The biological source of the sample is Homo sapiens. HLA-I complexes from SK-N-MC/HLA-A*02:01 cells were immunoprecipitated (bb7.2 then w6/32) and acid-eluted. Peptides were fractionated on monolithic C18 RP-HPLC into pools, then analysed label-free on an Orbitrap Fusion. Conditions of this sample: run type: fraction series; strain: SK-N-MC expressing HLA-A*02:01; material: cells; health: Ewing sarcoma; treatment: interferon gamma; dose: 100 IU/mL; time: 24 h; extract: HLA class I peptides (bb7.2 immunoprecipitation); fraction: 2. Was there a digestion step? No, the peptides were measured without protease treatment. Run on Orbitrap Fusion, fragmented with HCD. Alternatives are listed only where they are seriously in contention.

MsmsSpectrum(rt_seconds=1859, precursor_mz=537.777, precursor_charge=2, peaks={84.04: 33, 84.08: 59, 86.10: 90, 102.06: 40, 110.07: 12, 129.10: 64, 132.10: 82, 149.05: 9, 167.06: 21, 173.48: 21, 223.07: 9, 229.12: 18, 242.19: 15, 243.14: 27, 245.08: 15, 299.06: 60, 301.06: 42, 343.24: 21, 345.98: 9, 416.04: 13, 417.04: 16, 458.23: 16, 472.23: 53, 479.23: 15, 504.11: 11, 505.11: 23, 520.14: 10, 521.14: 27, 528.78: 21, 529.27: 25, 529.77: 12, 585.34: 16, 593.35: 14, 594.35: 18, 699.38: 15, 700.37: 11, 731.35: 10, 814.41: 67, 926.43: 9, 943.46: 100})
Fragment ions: y1 +L at 132.10, b2 +KL at 242.19, b3 +T at 343.24, b5 +NQ at 585.34, b6 +N at 699.38, b7 +D at 814.41, b8 +E at 943.46, b8++ at 472.23, y2-H2O at 243.14, b8-NH3 at 926.43, p-H2O++ at 528.78, p-NH3++ at 529.27, internal DE at 245.08, imm. E-H2O at 84.04, imm. K-NH3 at 84.08, imm. L/I at 86.10, imm. E at 102.06
Candidates, best first: {"KLTNQNDEL": "99%"}
PTMs: none
Calculated monoisotopic mass: 1073.5353 Da
Bonds covered: 6 of 8
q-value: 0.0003
Protein: TATA element modulatory factor (TMF1, P82094)
Observed mass: 1073.539 Da